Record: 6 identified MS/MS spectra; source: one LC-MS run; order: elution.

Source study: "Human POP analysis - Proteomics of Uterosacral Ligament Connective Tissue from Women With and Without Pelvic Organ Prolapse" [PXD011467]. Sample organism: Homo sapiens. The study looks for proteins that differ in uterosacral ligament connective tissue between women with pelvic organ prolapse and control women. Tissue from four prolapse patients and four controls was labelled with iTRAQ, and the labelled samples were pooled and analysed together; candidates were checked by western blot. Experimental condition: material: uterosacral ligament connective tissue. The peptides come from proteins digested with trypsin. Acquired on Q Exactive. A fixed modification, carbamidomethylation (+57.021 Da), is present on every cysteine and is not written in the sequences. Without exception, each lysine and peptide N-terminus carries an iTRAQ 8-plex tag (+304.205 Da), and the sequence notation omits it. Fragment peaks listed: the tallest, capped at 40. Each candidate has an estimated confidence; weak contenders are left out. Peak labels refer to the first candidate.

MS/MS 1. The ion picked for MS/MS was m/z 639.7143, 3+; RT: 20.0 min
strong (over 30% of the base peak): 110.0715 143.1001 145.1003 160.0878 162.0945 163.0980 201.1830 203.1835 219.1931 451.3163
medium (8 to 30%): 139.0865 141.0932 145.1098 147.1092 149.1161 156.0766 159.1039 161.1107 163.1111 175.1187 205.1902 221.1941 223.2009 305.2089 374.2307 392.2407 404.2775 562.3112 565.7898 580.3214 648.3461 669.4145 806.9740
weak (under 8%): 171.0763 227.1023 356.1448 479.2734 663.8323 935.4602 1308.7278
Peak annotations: 451.3163 y1 +K; 669.4145 y6²⁺; 392.2407 b1 +S; 479.2734 b2 +S; 580.3214 b3 +T; 935.4602 b6 +PEE; 562.3112 b3-H2O; 305.2089 intact tag
Top hit: SSTPEEVKK
Conf.: 90%
Taxon: Homo sapiens

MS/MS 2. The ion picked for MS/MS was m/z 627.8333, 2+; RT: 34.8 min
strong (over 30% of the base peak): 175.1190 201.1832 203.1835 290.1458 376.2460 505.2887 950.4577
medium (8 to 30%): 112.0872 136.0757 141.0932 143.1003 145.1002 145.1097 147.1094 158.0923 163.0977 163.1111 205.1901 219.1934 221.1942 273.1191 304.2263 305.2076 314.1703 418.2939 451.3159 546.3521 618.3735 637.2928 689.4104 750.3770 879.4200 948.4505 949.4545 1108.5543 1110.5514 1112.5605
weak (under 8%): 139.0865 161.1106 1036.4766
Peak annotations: 175.1190 y1 +R; 290.1458 y2 +D; 637.2928 y5 +AFE; 750.3770 y6 +I; 879.4200 y7 +E; 376.2460 b1 +A; 505.2887 b2 +E; 618.3735 b3 +I; 689.4104 b4 +A; 158.0923 y1-NH3; 273.1191 y2-NH3; 314.1703 internal-EIA; 112.0872 immonium R-NH3
Top hit: AEIAFEDR
Conf.: 99%
Taxon: Homo sapiens

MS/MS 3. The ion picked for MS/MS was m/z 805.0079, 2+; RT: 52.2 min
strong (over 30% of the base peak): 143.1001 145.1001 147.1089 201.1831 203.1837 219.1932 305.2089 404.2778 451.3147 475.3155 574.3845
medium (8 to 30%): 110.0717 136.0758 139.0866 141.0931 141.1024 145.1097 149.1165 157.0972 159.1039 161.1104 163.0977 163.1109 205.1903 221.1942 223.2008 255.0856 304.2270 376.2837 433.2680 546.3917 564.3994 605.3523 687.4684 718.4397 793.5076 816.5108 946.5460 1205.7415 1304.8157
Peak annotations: 451.3147 y1 +K; 564.3994 y2 +L; 793.5076 y4 +TQ; 1205.7415 y8; 404.2778 b1 +V; 475.3155 b2 +A; 574.3845 b3 +V; 687.4684 b4 +L; 816.5108 b5 +E; 376.2837 a1; 546.3917 a3; 305.2089 intact tag
Top hit: VAVLETQLK
Conf.: 99%
Taxon: Homo sapiens

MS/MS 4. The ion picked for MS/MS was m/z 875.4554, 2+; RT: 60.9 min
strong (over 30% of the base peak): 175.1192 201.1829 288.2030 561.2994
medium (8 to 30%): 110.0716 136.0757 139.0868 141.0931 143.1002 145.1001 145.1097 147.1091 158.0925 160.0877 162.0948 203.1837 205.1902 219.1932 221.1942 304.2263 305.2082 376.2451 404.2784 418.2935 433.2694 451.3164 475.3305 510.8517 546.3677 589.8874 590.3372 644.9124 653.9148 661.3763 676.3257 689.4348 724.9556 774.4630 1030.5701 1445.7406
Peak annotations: 175.1192 y1 +R; 288.2030 y2 +L; 1030.5701 y9; 376.2451 b1 +A; 433.2694 b2 +G; 158.0925 y1-NH3
Top hit: AGDGDGWVSLAELR
Conf.: 90%
Taxon: Homo sapiens

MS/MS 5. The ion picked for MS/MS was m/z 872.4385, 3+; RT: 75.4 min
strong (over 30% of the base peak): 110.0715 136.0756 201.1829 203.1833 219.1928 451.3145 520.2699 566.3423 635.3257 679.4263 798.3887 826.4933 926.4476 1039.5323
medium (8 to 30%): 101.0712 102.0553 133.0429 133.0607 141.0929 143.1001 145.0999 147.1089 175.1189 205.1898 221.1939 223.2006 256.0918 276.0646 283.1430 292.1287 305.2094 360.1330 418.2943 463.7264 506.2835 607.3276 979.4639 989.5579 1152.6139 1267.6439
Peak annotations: 451.3145 y1 +K; 566.3423 y2 +D; 679.4263 y3 +L; 826.4933 y4 +F; 989.5579 y5 +Y; 506.2835 b2 +SN; 635.3257 b3 +E; 798.3887 b4 +Y; 926.4476 b5 +Q; 1039.5323 b6 +L; 1152.6139 b7 +I; 1267.6439 b8 +D; 607.3276 a3; 276.0646 internal-DC; 292.1287 internal-YQ; 360.1330 internal-CAQ; 101.0712 immonium Q; 102.0553 immonium E; 133.0429 immonium C(cam); 136.0756 immonium Y; 305.2094 intact tag
Top hit: SNEYQLIDCAQYFLDK
Conf.: 90%
Taxon: Homo sapiens

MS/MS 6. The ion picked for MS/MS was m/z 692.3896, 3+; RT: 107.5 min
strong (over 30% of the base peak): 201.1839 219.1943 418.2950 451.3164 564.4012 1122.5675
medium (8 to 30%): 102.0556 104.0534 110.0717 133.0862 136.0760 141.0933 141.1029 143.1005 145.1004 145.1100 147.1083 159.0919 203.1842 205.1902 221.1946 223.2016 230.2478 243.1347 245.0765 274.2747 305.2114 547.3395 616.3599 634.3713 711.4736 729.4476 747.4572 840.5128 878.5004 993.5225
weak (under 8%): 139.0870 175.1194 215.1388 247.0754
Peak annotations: 451.3164 y1 +K; 564.4012 y2 +L; 711.4736 y3 +F; 840.5128 y4 +E; 418.2950 b1 +I; 547.3395 b2 +E; 634.3713 b3 +S; 747.4572 b4 +L; 878.5004 b5 +M; 993.5225 b6 +D; 1122.5675 b7 +E; 616.3599 b3-H2O; 729.4476 b4-H2O; 215.1388 internal-EI-CO; 243.1347 internal-EI; 245.0765 internal-DE; 247.0754 internal-MD; 102.0556 immonium E; 104.0534 immonium M; 305.2114 intact tag
Top hit: IESLMDEIEFLK
Conf.: 99%
Taxon: Homo sapiens